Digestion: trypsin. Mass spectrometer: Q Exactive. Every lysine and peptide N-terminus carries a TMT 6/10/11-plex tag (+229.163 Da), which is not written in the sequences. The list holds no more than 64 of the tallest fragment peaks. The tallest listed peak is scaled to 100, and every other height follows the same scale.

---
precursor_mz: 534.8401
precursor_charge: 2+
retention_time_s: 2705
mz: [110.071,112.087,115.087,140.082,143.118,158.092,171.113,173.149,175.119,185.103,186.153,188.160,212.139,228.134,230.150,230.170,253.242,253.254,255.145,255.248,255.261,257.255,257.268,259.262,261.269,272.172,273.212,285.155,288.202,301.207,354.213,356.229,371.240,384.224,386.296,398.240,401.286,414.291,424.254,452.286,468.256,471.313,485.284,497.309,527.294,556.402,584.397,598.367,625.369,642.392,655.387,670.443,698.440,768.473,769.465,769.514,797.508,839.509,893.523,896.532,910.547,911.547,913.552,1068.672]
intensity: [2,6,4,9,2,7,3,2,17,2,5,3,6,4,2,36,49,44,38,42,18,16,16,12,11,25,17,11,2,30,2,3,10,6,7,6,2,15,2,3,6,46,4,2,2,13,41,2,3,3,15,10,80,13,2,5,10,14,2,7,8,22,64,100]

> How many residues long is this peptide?
The peptide has 8 residues.

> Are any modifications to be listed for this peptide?
No, none to report.

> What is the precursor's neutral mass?
1067.666 Da, i.e. (m/z − 1.00728) × 2.

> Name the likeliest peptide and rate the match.
1. AIGINVPR (very high, 99%)

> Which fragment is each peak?
112.087 imm. R-NH3, 158.092 y1-NH3, 175.119 y1, 230.170 intact tag, 255.145 y2-NH3, 272.172 y2, 273.212 a1, 285.155 internal GIN, 301.207 b1, 354.213 y3-NH3, 371.240 y3, 384.224 internal GINV, 386.296 a2, 398.240 internal IGIN, 414.291 b2, 424.254 internal INVP, 468.256 y4-NH3, 471.313 b3, 485.284 y4, 556.402 a4, 584.397 b4, 598.367 y5, 655.387 y6, 670.443 a5, 698.440 b5, 768.473 y7, 769.514 a6, 797.508 b6, 1068.672 p

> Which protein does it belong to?
UTP--glucose-1-phosphate uridylyltransferase (KIW84_054109, A0A9D5AHV9, Pisum sativum), residues 315 to 322 (other genes whose proteins hold it: 1).